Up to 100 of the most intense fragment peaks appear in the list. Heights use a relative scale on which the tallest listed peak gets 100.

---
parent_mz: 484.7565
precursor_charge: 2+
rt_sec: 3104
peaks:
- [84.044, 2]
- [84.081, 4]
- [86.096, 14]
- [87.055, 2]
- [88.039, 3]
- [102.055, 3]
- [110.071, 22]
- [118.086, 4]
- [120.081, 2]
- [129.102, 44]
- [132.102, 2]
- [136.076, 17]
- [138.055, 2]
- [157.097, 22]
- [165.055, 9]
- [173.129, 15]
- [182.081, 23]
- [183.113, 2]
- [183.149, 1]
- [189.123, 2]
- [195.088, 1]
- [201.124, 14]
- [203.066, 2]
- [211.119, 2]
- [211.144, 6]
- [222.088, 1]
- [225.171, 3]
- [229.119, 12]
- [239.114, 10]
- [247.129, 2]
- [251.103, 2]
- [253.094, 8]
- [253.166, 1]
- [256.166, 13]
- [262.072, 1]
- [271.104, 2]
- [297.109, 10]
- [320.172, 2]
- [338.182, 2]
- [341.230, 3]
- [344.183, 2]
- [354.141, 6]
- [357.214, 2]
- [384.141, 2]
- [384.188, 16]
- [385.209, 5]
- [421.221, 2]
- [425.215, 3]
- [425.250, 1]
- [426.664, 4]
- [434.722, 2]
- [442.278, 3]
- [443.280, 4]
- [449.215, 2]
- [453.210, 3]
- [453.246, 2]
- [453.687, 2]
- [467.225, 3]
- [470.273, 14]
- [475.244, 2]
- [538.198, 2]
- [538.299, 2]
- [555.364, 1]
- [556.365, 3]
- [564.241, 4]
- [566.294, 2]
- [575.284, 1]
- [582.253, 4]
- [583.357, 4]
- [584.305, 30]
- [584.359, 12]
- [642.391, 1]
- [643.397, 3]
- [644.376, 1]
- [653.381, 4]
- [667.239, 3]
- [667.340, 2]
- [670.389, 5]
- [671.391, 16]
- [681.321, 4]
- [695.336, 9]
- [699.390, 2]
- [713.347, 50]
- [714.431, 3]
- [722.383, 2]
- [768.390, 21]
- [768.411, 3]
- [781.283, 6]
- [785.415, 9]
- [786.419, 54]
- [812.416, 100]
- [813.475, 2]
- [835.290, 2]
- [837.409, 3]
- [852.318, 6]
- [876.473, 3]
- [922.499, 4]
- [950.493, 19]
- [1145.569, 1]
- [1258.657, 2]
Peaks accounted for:
132.10,y1
247.13,y2
384.19,y3
584.31,y5
713.35,y6
812.42,y7
157.10,b2
256.17,b3
385.21,b4
722.38,b7
837.41,b8
229.12,y2-H2O
467.23,y4-H2O
566.29,y5-H2O
695.34,y6-H2O
129.10,a2
357.21,a4
173.13,internal-VT-CO
183.11,internal-VT-H2O
201.12,internal-VT
211.12,internal-TH-CO
239.11,internal-TH
253.09,internal-HD
320.17,internal-VTH-H2O
338.18,internal-VTH
354.14,internal-THD
453.21,internal-VTHD
84.04,imm(E-H2O)
86.10,imm(L/I)
88.04,imm(D)
102.06,imm(E)
110.07,imm(H)
Match: GVVEVTHDL (very strong)
Modified residues: none; Theoretical neutral mass: 967.4975 Da; Precursor error: +1.0 ppm; Explained intensity: 55%; Backbone bonds with an ion: 6 of 8; Protein match: Serpin H1 (SERPINH1, P50454); Protein positions: 309-317; Taxon: Homo sapiens; Order not fixed by the main ion series: G1-V2, V5-T6
Another precursor seems to contribute: RLAELSDY (2+), giving y1 182.08, y2 297.11, b3 341.23, y3 384.14, b4 470.27, b5 583.36, b6 670.39, b7 785.42

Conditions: Sample species: Homo sapiens. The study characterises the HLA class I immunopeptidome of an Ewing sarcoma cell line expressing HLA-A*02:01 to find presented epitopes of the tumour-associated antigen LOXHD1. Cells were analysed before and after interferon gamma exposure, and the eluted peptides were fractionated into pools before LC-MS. Sample conditions: run type: fraction series; strain: SK-N-MC expressing HLA-A*02:01; material: cells; health: Ewing sarcoma; treatment: untreated; extract: HLA class I peptides (bb7.2 immunoprecipitation); fraction: 8. Data were acquired on peptides that had not been treated with a protease. Recorded on Orbitrap Fusion.